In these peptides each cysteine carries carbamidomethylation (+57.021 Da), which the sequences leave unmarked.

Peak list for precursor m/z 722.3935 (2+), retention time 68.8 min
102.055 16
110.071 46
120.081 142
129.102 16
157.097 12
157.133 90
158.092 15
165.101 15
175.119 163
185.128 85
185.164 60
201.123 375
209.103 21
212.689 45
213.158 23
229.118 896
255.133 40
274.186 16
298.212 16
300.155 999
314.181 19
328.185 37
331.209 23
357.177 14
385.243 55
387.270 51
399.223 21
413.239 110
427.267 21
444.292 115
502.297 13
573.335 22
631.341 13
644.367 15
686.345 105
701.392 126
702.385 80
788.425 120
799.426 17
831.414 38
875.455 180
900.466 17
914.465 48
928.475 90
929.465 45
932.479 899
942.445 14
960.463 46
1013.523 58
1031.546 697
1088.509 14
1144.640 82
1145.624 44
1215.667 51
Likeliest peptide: DIAIVGSSGAELGVR - toss-up; alternatively DLAIVGSSGAELGVR - toss-up
Leucine and isoleucine cannot be told apart here.
Observed mass: 1442.772 Da
Annotated peaks, taking the likeliest candidate:
* 300.155 = b3
* 932.479 = y10
* 229.118 = b2
* 1031.546 = y11
* 201.123 = a2
* 875.455 = y9
* 175.119 = y1
* 701.392 = y7
* 788.425 = y8
* 444.292 = y4
* 413.239 = b4
* 157.133 = int. IA-28
* 185.128 = int. IA
* 1144.640 = y12
* 185.164 = int. IV-28
* 385.243 = a4
* 1215.667 = y13
* 914.465 = y10-18
* 331.209 = y3
* 213.158 = int. IV
* 573.335 = y5
* 399.223 = int. ELGV
* 427.267 = y4-17
* 314.181 = y3-17
* 102.055 = E immonium
* 274.186 = y2
* 298.212 = int. IAI
* 129.102 = int. VG-28
* 158.092 = y1-17
* 644.367 = y6
* 157.097 = int. VG

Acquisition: The biological source of the sample is Hyphomicrobium sp. MC8b. Protein digestion was performed with trypsin. For these measurements the instrument was Q Exactive HF.